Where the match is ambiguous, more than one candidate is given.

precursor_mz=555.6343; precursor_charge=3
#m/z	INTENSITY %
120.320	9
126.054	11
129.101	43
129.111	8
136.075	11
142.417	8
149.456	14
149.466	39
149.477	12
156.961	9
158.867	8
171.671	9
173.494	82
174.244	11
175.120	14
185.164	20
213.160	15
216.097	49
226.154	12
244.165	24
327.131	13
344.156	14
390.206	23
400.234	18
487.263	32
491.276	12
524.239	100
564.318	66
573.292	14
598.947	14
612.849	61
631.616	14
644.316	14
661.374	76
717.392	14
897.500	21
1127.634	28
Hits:
1. SQQPPPPSHHLSKPK, probable, 90%
Formula: C74H117N23O21; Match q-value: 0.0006
Interpreted peaks:
661.374,y12 2+
564.318,y10 2+
612.849,y11 2+
216.097,b2
129.101,y1-H2O
1127.634,y10
244.165,y2
344.156,b3
327.131,b3-NH3
226.154,y2-H2O

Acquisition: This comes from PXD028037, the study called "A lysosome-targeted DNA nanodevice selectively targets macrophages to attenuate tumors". Sample organism: Mus musculus. The proteins were cleaved with trypsin. Instrument: Orbitrap Fusion Lumos (fragmentation by HCD).